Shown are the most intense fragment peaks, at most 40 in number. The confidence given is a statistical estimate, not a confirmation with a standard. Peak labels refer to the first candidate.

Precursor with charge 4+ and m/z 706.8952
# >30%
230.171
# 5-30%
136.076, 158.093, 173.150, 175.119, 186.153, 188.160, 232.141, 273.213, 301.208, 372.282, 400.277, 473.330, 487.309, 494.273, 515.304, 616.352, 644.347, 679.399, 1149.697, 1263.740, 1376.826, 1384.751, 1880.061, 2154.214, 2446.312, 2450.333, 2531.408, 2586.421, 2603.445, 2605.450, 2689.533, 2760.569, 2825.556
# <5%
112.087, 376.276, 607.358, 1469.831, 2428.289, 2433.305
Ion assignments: 112.09 imm. R-NH3 | 136.08 imm. Y | 158.09 y1-NH3 | 175.12 y1 | 230.17 whole tag | 232.14 y2 | 273.21 a1 | 301.21 b1 | 372.28 a2 | 400.28 b2 | 487.31 a3 | 494.27 y4 | 515.30 b3 | 607.36 y5 | 616.35 a4 | 644.35 b4 | 1149.70 y8 | 1263.74 y9 | 1376.83 y10 | 1384.75 b9-CH4SO | 2154.21 b14-CH4SO
Top hit: [TMT6plex]-AVDEM[Oxidation]NGK[TMT6plex]ELNGK[TMT6plex]QIYVGR
Estimated confidence: secure, 99%
Error: -0.2 ppm
Explained intensity: 63%
Backbone bonds with an ion: 11 of 18
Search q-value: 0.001
Precursor neutral mass: 2823.552 Da

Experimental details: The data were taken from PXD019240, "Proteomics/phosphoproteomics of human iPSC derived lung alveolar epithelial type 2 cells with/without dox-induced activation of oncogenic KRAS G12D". The biological material was derived from Homo sapiens. Sample details: strain: iPSC line with NKX2-1 GFP and SFTPC tdTomato reporters; material: iPSC-derived alveolar epithelial type 2 cells; genotype: doxycycline-inducible KRAS G12D in AAVS1; extract: whole proteome; tmt mix: doxycycline vs vehicle. Digested with trypsin. The data come from Q Exactive HF-X. Fragments with a clear isotope pattern were recalculated as singly charged ions.